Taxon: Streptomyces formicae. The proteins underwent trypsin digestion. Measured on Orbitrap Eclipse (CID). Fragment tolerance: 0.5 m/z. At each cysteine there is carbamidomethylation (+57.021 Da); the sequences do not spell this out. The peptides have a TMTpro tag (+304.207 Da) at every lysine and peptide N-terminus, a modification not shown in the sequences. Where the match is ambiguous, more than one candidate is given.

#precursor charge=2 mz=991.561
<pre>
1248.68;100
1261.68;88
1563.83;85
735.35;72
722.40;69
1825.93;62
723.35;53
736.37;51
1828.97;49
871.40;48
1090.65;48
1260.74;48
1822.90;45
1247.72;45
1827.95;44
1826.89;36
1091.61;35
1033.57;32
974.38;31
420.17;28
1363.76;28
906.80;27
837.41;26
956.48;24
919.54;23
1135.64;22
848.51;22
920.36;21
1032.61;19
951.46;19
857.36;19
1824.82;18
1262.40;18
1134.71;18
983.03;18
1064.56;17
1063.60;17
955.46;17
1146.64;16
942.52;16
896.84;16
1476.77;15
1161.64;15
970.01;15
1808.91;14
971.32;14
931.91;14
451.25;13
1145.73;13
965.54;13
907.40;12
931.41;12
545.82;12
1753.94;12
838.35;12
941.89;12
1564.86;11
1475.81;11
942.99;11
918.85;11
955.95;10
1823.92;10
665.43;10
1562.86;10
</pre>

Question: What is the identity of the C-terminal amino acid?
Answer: That is arginine (R).

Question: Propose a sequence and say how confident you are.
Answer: {"DSLDLALIDLTGLYR": 0.99}

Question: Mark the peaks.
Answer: b1 420.17, y3 451.25, y6 722.40, b4 735.35, y7 837.41, y7 iso1 838.35, b5 848.51, b6 919.54, b7 1032.61, y9 1063.60, y10 1134.71, b8 1145.73, y11 1247.72, b9 1260.74, y13 1475.81, y14 1562.86

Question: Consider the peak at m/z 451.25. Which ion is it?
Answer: The signal at m/z 451.25 is annotated y3: the last 3 residues (LYR), charge 1+.

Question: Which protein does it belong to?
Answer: DNA polymerase III delta prime subunit (KY5_4368, A0A291QCZ8), residues 319 to 333.